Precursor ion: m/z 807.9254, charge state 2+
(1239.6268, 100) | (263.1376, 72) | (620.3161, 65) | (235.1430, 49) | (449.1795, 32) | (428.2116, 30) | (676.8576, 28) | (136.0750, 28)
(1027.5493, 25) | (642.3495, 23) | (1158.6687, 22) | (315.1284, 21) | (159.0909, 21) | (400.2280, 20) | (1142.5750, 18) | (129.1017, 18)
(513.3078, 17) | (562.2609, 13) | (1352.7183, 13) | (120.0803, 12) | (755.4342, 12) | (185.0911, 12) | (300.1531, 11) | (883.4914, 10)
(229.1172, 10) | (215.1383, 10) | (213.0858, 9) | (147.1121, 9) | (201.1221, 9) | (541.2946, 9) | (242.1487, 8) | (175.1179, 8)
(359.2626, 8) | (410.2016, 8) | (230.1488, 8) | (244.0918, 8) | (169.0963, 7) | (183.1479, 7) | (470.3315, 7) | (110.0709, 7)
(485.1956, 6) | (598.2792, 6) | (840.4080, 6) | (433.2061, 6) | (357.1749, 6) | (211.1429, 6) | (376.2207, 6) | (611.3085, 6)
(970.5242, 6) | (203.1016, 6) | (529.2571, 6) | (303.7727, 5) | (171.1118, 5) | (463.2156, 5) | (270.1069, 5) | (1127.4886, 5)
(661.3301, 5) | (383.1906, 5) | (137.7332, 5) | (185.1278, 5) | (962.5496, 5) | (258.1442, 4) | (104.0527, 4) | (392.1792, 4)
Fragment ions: immonium Y = 136.0750, int(PA) = 169.0963, int(IG) = 171.1118, y1 = 175.1179, int(LP-28) = 183.1479, int(PD-28) = 185.0911, int(LP) = 211.1429, int(PD) = 213.0858, a2 = 235.1430, int(QI) = 242.1487, b2 = 263.1376, int(PDG) = 270.1069, int(EIG) = 300.1531, b3 = 376.2207, int(LPDG) = 383.1906, y4 = 400.2280, int(PDGSQ) = 485.1956, y5 = 513.3078, int(PDGSQI) = 598.2792, y12-18^2 = 611.3085, y12^2 = 620.3161, y6 = 642.3495, y13^2 = 676.8576, y7 = 755.4342, y8 = 883.4914, y9 = 970.5242, y10 = 1027.5493, y11 = 1142.5750, y12 = 1239.6268, y13 = 1352.7183
Best hit: YVLPDGSQIEIGPAR
ID confidence: firm, 99%
Modified residues: none
Formula: C72H115N19O23
Calculated mass: 1613.8413 Da
Error: -3.1 ppm
Share of listed intensity explained: 64%
Bond coverage: 11 of 14
Protein match: Alpha-centractin (LOC116301964, A0A6P8IJV0)
Precursor neutral mass: 1613.836 Da
Cleavage: one end was not made by the enzyme
Residues whose order the peaks leave open: Y1-V2, G12-A14

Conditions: The sample was prepared from Actinia fragacea. Sample details: extract: SDT buffer protein extract, trypsin digest. Digestion protease: trypsin. Instrument = Q Exactive HF; fragmentation = HCD.